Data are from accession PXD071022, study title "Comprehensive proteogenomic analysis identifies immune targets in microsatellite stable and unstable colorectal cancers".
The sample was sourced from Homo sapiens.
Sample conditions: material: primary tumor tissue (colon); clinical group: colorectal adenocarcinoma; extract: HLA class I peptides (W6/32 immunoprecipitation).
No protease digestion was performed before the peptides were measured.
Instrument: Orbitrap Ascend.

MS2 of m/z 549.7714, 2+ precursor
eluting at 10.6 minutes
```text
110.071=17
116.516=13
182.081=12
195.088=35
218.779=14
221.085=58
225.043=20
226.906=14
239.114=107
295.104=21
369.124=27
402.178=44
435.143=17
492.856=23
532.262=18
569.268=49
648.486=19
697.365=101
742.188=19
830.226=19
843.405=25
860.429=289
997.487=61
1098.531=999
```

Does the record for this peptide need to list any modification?
No modifications to list.

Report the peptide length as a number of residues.
9 residues in total.

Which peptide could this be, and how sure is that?
THYKSGSRY (prob. 0.99)

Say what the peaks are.
110.07 is immonium H, 182.08 is y1, 239.11 is b2, 402.18 is b3, 569.27 is y5, 697.37 is y6, 843.41 is y7-NH3, 860.43 is y7, 997.49 is y8, 1098.53 is prec

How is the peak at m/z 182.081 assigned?
The peak at m/z 182.081 comes from y1, that is, the last residue (Y), charge 1+.

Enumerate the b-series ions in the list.
b2 and b3.